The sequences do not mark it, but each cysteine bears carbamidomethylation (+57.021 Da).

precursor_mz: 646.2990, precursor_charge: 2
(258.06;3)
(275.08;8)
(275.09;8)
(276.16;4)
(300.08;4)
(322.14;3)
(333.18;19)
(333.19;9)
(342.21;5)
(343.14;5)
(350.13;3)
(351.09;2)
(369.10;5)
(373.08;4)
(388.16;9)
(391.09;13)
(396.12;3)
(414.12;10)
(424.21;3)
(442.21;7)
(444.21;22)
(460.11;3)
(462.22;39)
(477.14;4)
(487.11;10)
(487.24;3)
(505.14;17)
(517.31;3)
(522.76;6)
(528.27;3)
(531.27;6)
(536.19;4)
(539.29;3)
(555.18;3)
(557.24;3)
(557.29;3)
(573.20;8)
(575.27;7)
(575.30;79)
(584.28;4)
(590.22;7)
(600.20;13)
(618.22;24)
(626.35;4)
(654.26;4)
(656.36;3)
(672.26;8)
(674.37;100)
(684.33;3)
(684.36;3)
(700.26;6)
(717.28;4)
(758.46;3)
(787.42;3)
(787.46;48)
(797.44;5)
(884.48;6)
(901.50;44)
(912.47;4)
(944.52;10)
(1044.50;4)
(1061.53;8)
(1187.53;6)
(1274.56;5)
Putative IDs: {"DDCNLVIEGEK": "99%"}
Molecular formula: C52H86N14O22S; Calculated monoisotopic mass: 1290.5762 Da; Protein: S15 sporozoite-expressed protein (PBANKA_1422900, A0A509AUC3); Taxon: Plasmodium berghei; Neutral mass: 1290.583 Da; Order not fixed by the main ion series: E10-K11
Annotated peaks: {"int CN": 275.08, "y2": 276.16, "y3": 333.18, "b3-H2O": 373.08, "int CNL": 388.16, "b3": 391.09, "y4-H2O": 444.21, "y4": 462.22, "a4": 477.14, "b4": 505.14, "y9-NH3++": 522.76, "y9++": 531.27, "y5-H2O": 557.29, "y5": 575.30, "a5": 590.22, "b5": 618.22, "y6-H2O": 656.36, "y6": 674.37, "b6-NH3": 700.26, "b6": 717.28, "y7": 787.46, "y8-NH3": 884.48, "y8": 901.50, "y9-NH3": 1044.50, "y9": 1061.53}

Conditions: Protease: trypsin. Acquisition instrument: timsTOF Pro.